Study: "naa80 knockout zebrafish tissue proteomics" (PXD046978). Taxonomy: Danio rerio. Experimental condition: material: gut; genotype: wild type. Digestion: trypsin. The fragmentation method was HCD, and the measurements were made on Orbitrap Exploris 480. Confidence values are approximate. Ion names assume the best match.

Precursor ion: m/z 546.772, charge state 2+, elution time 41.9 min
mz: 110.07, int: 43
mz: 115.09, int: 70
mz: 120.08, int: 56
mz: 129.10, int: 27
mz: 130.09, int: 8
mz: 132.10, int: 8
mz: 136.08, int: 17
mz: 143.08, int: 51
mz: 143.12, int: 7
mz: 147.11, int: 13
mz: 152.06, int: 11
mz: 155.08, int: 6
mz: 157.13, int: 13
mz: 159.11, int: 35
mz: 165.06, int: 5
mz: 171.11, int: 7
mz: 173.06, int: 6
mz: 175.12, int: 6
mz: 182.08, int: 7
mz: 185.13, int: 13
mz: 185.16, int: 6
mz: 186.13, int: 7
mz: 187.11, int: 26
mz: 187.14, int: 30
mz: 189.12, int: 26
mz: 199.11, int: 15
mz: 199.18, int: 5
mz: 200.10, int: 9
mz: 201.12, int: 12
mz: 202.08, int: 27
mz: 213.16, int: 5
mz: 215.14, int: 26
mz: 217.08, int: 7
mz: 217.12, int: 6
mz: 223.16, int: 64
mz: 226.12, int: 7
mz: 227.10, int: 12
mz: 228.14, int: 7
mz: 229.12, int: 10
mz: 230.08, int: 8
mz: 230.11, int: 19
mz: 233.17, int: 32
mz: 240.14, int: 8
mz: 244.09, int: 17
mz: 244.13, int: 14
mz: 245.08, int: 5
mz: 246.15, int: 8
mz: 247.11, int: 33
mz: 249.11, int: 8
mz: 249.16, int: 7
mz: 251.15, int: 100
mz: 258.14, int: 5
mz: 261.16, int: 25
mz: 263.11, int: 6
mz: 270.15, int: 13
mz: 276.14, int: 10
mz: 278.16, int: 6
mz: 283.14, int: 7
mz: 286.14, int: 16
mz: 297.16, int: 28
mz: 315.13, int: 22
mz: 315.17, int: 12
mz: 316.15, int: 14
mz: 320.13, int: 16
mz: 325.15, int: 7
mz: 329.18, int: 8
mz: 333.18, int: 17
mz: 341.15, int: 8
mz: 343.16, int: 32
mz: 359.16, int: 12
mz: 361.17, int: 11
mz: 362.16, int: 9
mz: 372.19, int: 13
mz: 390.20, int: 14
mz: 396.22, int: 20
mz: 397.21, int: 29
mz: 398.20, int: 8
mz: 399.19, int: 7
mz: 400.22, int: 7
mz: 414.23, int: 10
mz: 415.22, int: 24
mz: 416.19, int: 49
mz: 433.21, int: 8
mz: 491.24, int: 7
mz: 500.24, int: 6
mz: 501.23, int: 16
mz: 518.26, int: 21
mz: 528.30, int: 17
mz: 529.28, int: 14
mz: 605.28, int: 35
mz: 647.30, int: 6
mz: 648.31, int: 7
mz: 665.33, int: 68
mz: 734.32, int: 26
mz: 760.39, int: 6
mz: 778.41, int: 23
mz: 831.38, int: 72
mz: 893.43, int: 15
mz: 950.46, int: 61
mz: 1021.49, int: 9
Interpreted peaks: 147.11 (y1 +K), 261.16 (y2 +N), 390.20 (y3 +E), 518.26 (y4 +Q), 665.33 (y5 +F), 778.41 (y6 +I), 893.43 (y7 +D), 950.46 (y8 +G), 1021.49 (y9 +A), 143.08 (b2 +AA), 200.10 (b3 +G), 315.13 (b4 +D), 129.10 (y1-H2O), 130.09 (y1-NH3), 244.13 (y2-NH3), 372.19 (y3-H2O), 500.24 (y4-H2O), 501.23 (y4-NH3), 648.31 (y5-NH3), 760.39 (y6-H2O), 115.09 (a2), 244.09 (int. AGD), 286.14 (int. GDI), 120.08 (immonium F)
Peptide candidates:
- AAGDIFQENK - high
Elemental formula: C47H73N13O17
Bond coverage: 9 of 9
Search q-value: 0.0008
Source protein: Solute carrier family 34 member 2a (slc34a2a, Q9PTQ8)
Location: 103-112
Taxon: Danio rerio
Residues whose order the peaks leave open: none